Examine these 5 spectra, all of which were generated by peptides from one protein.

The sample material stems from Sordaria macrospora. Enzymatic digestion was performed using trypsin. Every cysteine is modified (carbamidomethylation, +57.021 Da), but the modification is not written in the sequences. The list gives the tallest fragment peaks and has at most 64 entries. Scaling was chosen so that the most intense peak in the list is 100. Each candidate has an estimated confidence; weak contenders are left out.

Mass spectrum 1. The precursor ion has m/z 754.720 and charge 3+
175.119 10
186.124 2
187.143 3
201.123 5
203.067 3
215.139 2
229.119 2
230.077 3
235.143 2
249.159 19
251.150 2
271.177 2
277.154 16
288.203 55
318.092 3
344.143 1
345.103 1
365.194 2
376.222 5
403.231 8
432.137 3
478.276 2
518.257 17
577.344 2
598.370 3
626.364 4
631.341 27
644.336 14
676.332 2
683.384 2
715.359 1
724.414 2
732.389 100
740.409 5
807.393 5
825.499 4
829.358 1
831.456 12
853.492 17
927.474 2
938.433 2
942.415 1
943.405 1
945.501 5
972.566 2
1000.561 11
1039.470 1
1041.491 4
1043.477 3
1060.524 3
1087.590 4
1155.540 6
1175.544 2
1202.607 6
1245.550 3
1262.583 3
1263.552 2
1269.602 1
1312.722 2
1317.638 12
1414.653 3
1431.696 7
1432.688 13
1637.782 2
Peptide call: YLVLHGGLFSDDNVTLDDIR
Confidence in the match: almost certain
Other contenders: none
Fragment assignments: [(175.12, "y_1"), (288.20, "y_2"), (403.23, "y_3"), (518.26, "y_4"), (631.34, "y_5"), (732.39, "y_6"), (831.46, "y_7"), (945.50, "y_8"), (1060.52, "y_9"), (1175.54, "y_10"), (1262.58, "y_11"), (277.15, "b_2"), (376.22, "b_3"), (626.36, "b_5"), (683.38, "b_6"), (740.41, "b_7"), (853.49, "b_8"), (1000.56, "b_9"), (1087.59, "b_10"), (1202.61, "b_11"), (1317.64, "b_12"), (1431.70, "b_13"), (271.18, "y_2-NH3"), (715.36, "y_6-NH3"), (1245.55, "y_11-NH3"), (1414.65, "b_13-NH3"), (807.39, "b_15-H2O^2+"), (249.16, "a_2"), (598.37, "a_5"), (825.50, "a_8"), (972.57, "a_9"), (187.14, "int(TL-CO)"), (201.12, "int(VT)"), (203.07, "int(SD)"), (215.14, "int(TL)"), (229.12, "int(LD)"), (230.08, "int(DN)"), (251.15, "int(LH)"), (318.09, "int(SDD)"), (344.14, "int(LDD)"), (345.10, "int(DDN)"), (365.19, "int(LHGG)"), (432.14, "int(SDDN)")]

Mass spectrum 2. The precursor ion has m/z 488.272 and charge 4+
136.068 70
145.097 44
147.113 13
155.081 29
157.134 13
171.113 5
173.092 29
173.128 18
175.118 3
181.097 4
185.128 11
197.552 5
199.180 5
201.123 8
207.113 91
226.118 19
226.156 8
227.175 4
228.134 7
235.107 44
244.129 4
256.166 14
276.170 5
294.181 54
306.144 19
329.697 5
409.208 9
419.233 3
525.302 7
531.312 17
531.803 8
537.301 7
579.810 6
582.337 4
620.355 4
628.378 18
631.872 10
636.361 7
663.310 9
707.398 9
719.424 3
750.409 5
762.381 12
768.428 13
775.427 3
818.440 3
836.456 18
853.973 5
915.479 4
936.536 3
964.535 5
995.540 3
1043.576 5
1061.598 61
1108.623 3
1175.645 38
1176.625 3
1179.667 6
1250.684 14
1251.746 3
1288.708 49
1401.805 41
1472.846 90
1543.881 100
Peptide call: ATAYAAILNPKEAVKDFK
Confidence in the match: almost certain
Other contenders: none
Fragment assignments: [(147.11, "y_1"), (294.18, "y_2"), (409.21, "y_3"), (537.30, "y_4"), (636.36, "y_5"), (707.40, "y_6"), (836.46, "y_7"), (964.54, "y_8"), (1061.60, "y_9"), (1175.65, "y_10"), (1288.71, "y_11"), (1401.81, "y_12"), (1472.85, "y_13"), (1543.88, "y_14"), (853.97, "y_15^2+"), (173.09, "b_2"), (244.13, "b_3"), (775.43, "b_8"), (276.17, "y_2-H2O"), (818.44, "y_7-H2O"), (1043.58, "y_9-H2O"), (579.81, "y_10-NH3^2+"), (155.08, "b_2-H2O"), (226.12, "b_3-H2O"), (145.10, "a_2"), (157.13, "int(AI-CO)"), (171.11, "int(AV)"), (185.13, "int(AI)"), (199.18, "int(IL-CO)"), (207.11, "int(AY-CO)"), (226.16, "int(PK)"), (227.18, "int(IL)"), (228.13, "int(LN)"), (235.11, "int(AY)"), (256.17, "int(AAI)"), (306.14, "int(AYA)"), (525.30, "int(PKEAV)")]

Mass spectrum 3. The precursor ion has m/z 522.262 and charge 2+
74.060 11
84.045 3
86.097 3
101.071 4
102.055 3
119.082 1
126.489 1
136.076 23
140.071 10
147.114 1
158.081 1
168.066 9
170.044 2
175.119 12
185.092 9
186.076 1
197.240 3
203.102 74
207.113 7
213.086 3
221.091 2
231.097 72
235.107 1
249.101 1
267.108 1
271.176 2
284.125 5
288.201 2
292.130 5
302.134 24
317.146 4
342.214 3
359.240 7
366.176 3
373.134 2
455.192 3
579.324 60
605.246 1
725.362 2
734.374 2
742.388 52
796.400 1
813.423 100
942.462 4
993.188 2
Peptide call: TEAYGYAIR
Confidence in the match: almost certain
Other contenders: none
Fragment assignments: [(175.12, "y_1"), (288.20, "y_2"), (359.24, "y_3"), (579.32, "y_5"), (742.39, "y_6"), (813.42, "y_7"), (942.46, "y_8"), (231.10, "b_2"), (302.13, "b_3"), (271.18, "y_2-NH3"), (342.21, "y_3-NH3"), (725.36, "y_6-NH3"), (796.40, "y_7-NH3"), (213.09, "b_2-H2O"), (284.13, "b_3-H2O"), (74.06, "a_1"), (203.10, "a_2"), (207.11, "int(AY-CO)"), (221.09, "int(YG)"), (235.11, "int(AY)"), (292.13, "int(AYG)"), (455.19, "int(AYGY)"), (84.05, "imm E-H2O"), (86.10, "imm L/I"), (102.06, "imm E"), (136.08, "imm Y")]

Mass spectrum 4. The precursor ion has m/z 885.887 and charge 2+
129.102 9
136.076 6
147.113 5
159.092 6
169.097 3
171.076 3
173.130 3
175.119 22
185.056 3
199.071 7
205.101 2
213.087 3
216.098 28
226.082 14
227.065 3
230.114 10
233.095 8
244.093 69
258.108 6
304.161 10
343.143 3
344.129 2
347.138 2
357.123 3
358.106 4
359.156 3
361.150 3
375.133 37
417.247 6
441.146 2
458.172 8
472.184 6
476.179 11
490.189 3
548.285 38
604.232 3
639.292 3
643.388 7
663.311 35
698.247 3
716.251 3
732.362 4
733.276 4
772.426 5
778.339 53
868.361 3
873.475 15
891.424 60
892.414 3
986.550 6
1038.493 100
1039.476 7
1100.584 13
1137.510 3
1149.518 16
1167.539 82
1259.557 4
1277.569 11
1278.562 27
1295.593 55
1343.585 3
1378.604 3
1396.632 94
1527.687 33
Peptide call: NEMTQEFIDDMIER
Confidence in the match: almost certain
Other contenders: none
Fragment assignments: [(175.12, "y_1"), (304.16, "y_2"), (417.25, "y_3"), (548.29, "y_4"), (663.31, "y_5"), (778.34, "y_6"), (891.42, "y_7"), (1038.49, "y_8"), (1167.54, "y_9"), (1295.59, "y_10"), (1396.63, "y_11"), (1527.69, "y_12"), (244.09, "b_2"), (375.13, "b_3"), (476.18, "b_4"), (604.23, "b_5"), (733.28, "b_6"), (1149.52, "y_9-H2O"), (1277.57, "y_10-H2O"), (1278.56, "y_10-NH3"), (639.29, "y_10-H2O^2+"), (226.08, "b_2-H2O"), (227.07, "b_2-NH3"), (357.12, "b_3-H2O"), (358.11, "b_3-NH3"), (458.17, "b_4-H2O"), (716.25, "b_6-NH3"), (216.10, "a_2"), (347.14, "a_3"), (205.10, "int(MT-CO)"), (230.11, "int(TQ)"), (233.10, "int(MT)"), (258.11, "int(QE)"), (359.16, "int(TQE)")]

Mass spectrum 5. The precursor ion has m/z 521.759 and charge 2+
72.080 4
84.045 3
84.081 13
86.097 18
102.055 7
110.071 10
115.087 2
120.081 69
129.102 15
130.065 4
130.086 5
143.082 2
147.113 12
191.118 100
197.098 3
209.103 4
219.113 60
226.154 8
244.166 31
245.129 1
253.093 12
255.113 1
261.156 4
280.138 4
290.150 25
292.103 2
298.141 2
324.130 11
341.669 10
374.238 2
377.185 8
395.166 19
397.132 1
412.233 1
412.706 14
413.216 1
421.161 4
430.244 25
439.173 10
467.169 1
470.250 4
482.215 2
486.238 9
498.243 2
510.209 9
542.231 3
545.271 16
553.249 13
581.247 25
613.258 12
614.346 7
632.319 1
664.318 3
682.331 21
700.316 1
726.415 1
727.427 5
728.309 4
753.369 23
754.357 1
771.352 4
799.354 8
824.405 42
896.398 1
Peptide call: AFAAHDWPK
Confidence in the match: almost certain
Other contenders: none
Fragment assignments: [(147.11, "y_1"), (244.17, "y_2"), (430.24, "y_3"), (545.27, "y_4"), (682.33, "y_5"), (341.67, "y_5^2+"), (753.37, "y_6"), (377.19, "y_6^2+"), (824.41, "y_7"), (412.71, "y_7^2+"), (486.24, "y_8^2+"), (219.11, "b_2"), (290.15, "b_3"), (498.24, "b_5"), (799.35, "b_7"), (896.40, "b_8"), (129.10, "y_1-H2O"), (130.09, "y_1-NH3"), (226.15, "y_2-H2O"), (412.23, "y_3-H2O"), (413.22, "y_3-NH3"), (664.32, "y_5-H2O"), (191.12, "a_2"), (470.25, "a_5"), (771.35, "a_7"), (115.09, "int(AA-CO)"), (143.08, "int(AA)"), (209.10, "int(AH)"), (253.09, "int(HD)"), (280.14, "int(AAH)"), (324.13, "int(AHD)"), (395.17, "int(AAHD)"), (439.17, "int(HDW)"), (510.21, "int(AHDW)"), (84.08, "imm K-NH3"), (110.07, "imm H"), (120.08, "imm F")]

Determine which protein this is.
Serine/threonine-protein phosphatase (SMACR_04499, A0A8S9A1T8).

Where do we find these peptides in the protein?
AFAAHDWPK (18-26), TEAYGYAIR (55-63), ATAYAAILNPKEAVKDFK (83-100), NEMTQEFIDDMIER (163-176), YLVLHGGLFSDDNVTLDDIR (327-346).

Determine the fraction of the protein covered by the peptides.
In residues: 70 of 479, or 15%.